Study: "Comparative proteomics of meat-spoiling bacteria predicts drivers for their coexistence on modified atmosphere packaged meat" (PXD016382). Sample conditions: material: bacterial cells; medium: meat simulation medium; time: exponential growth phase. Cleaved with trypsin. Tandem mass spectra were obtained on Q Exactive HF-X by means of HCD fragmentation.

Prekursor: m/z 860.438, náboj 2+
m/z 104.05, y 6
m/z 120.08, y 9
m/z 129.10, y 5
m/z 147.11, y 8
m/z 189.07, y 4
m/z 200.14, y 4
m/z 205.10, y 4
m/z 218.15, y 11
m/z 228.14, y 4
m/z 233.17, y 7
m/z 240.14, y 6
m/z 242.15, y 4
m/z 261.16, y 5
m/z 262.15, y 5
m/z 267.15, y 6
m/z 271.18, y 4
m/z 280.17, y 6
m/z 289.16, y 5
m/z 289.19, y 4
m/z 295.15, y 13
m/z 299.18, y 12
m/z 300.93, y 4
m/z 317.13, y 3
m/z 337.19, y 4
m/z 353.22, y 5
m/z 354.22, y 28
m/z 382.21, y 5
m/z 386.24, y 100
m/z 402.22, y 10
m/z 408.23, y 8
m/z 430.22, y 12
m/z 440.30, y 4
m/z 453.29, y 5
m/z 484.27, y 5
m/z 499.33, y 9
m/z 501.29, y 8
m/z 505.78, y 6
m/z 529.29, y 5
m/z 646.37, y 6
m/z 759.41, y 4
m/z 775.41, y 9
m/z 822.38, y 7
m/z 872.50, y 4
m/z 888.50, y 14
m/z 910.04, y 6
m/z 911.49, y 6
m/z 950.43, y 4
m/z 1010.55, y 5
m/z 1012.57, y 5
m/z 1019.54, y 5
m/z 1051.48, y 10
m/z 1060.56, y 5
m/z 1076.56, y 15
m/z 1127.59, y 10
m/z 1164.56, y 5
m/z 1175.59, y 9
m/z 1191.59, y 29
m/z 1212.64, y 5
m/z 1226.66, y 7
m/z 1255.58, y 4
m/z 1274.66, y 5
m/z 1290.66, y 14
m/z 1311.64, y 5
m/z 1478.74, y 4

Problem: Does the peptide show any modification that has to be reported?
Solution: Yep: oxidation on M12.

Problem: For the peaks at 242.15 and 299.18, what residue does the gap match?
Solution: The gap equals 57.03 and corresponds to glycine (G), which has a residue mass of 57.02.

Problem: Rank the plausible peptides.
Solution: AGLGMVDGMLEM(ox)IPAAK
Estimated confidence: 99%
Lower-ranked matches: nothing close

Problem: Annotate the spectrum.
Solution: 147.11 (y_1), 218.15 (y_2), 289.19 (y_3), 386.24 (y_4), 499.33 (y_5), 646.37 (y_6), 775.41 (y_7), 888.50 (y_8), 1019.54 (y_9), 1076.56 (y_10), 1191.59 (y_11), 1290.66 (y_12), 1478.74 (y_14), 242.15 (b_3), 299.18 (b_4), 430.22 (b_5), 529.29 (b_6), 129.10 (y_1-H2O), 200.14 (y_2-H2O), 271.18 (y_3-H2O), 1012.57 (y_10-CH4SO), 1127.59 (y_11-CH4SO), 1226.66 (y_12-CH4SO), 402.22 (a_5), 501.29 (a_6), 189.07 (int. GM), 228.14 (int. GLG), 240.14 (int. PAA), 353.22 (int. IPAA), 104.05 (immonium M)

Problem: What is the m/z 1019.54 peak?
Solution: m/z 1019.54 represents y_9, namely the last 9 residues (MLEMIPAAK), charge 1+.

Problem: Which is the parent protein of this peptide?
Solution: Uracil phosphoribosyltransferase (upp, A0AAW9K1K4, Carnobacterium maltaromaticum), residues 80 to 96.

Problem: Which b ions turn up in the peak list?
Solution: b3, b4, b5 and b6.